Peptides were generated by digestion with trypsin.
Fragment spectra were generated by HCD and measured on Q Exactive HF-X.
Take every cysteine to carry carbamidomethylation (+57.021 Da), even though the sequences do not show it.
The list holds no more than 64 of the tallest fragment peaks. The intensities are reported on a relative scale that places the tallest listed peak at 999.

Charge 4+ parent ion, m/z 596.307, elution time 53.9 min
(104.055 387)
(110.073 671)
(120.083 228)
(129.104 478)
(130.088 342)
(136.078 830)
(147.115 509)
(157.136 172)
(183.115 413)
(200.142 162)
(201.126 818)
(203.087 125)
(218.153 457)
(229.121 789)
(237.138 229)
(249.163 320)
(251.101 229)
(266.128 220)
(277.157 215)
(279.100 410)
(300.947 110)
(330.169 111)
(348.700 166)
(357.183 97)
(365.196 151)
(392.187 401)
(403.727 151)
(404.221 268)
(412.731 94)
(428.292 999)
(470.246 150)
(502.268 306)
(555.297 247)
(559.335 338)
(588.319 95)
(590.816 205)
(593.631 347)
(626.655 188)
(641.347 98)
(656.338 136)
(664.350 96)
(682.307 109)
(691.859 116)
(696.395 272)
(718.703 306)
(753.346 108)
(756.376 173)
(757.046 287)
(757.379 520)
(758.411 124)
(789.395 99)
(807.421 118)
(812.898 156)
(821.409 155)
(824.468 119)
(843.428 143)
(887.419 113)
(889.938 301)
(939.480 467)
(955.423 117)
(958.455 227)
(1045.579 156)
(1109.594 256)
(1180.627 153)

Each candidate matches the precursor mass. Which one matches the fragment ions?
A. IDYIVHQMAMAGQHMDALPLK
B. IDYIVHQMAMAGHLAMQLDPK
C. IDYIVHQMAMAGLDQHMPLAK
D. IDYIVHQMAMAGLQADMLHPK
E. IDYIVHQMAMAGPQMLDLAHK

Choice C (IDYIVHQMAMAGLDQHMPLAK). Matches among the b and y ions: 18 for A, 18 for B, 25 for C, 19 for D and 20 for E.

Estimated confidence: 99%
Fragment assignments: 147.115 (y1) | 218.153 (y2) | 428.292 (y4) | 559.335 (y5) | 696.395 (y6) | 348.700 (y6++) | 412.731 (y7++) | 939.480 (y8) | 470.246 (y8++) | 1109.594 (y10) | 555.297 (y10++) | 1180.627 (y11) | 590.816 (y11++) | 656.338 (y12++) | 691.859 (y13++) | 757.379 (y14++) | 821.409 (y15++) | 889.938 (y16++) | 593.631 (y16+++) | 626.655 (y17+++) | 664.350 (y18+++) | 718.703 (y19+++) | 757.046 (y20+++) | 229.121 (b2) | 392.187 (b3) | 129.104 (y1-H2O) | 130.088 (y1-NH3) | 200.142 (y2-H2O) | 807.421 (y7-NH3) | 404.221 (y7-NH3++) | 812.898 (y15-NH3++) | 201.126 (a2) | 203.087 (int(MA)) | 237.138 (int(VH)) | 249.163 (int(YI-CO)) | 266.128 (int(HQ)) | 277.157 (int(YI)) | 279.100 (int(DY)) | 357.183 (int(LDQ)) | 365.196 (int(VHQ)) | 104.055 (immonium M) | 110.073 (immonium H) | 136.078 (immonium Y)